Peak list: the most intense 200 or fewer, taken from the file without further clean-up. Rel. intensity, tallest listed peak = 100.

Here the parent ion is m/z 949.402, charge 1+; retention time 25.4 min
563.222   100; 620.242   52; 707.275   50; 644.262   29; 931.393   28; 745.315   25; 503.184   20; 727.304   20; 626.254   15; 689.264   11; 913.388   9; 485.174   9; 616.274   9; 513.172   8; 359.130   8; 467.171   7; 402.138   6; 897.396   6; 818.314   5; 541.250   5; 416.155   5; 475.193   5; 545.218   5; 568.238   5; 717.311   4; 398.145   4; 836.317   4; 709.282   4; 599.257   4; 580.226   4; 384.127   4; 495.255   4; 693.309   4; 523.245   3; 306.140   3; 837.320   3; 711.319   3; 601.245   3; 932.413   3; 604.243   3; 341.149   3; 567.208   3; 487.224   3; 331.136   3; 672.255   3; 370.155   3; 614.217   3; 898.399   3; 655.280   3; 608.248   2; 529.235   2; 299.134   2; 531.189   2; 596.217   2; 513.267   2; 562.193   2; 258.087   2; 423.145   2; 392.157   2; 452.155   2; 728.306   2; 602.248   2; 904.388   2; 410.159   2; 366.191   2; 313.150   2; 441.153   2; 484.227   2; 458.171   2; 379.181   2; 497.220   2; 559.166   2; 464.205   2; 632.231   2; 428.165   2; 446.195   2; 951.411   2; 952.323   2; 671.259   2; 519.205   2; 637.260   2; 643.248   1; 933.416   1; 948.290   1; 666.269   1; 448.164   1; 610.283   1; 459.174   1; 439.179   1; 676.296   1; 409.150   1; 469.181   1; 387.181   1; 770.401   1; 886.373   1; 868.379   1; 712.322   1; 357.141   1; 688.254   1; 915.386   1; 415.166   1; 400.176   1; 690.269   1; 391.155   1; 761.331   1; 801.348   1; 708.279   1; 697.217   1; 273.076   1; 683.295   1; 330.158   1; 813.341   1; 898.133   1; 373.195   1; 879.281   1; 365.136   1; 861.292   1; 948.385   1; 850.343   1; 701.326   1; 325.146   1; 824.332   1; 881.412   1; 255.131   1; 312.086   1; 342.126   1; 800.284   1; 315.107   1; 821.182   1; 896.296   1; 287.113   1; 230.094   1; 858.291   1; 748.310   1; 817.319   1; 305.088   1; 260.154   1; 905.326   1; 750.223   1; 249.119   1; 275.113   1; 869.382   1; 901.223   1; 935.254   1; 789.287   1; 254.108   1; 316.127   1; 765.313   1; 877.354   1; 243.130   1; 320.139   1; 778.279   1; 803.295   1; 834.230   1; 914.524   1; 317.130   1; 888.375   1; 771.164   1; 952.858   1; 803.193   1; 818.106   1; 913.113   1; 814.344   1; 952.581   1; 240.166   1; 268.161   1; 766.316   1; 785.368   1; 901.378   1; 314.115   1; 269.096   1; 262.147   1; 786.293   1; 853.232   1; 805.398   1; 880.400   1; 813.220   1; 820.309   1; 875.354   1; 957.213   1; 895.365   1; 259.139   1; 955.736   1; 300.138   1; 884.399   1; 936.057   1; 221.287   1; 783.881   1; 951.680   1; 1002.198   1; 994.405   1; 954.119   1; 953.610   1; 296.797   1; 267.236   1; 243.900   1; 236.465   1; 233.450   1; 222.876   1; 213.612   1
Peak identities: 306.140 is y2, 409.150 is y3, 563.222 is y5, 620.242 is y6, 707.275 is y7, 836.317 is y8, 243.130 is b2, 330.158 is b3, 387.181 is b4, 484.227 is b5, 541.250 is b6, 644.262 is b7, 745.315 is b8, 448.164 is y4-H2O, 545.218 is y5-H2O, 689.264 is y7-H2O, 818.314 is y8-H2O, 523.245 is b6-H2O, 626.254 is b7-H2O, 727.304 is b8-H2O, 513.267 is a6, 616.274 is a7, 717.311 is a8, 931.393 is precursor-H2O, 258.087 is int. PGC, 299.134 is int. SGPG, 315.107 is int. GPGC, 359.130 is int. PGCT, 300.138 is int. SGPG isotope, 690.269 is y7-H2O isotope, 708.279 is y7 isotope, 728.306 is b8-H2O isotope, 837.320 is y8 isotope
Candidate: IESGPGCTW
P(correct): 99%
Mods: none
Elemental formula: C41H60N10O14S
Theoretical neutral mass: 948.4011 Da
Intensity explained: 60%
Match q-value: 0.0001
Source protein: Integrin beta-2 (ITGB2, P05107)
Observed mass: 948.395 Da
Order not fixed by the main ion series: none

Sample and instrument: Origin (species): Homo sapiens. Sample details: material: pleural effusion cells; clinical group: epithelioid malignant pleural mesothelioma; extract: HLA class I peptides (W6/32 immunoprecipitation). No digest: the peptides were measured without adding a protease. Acquisition instrument: Bruker Daltonics timsTOF series.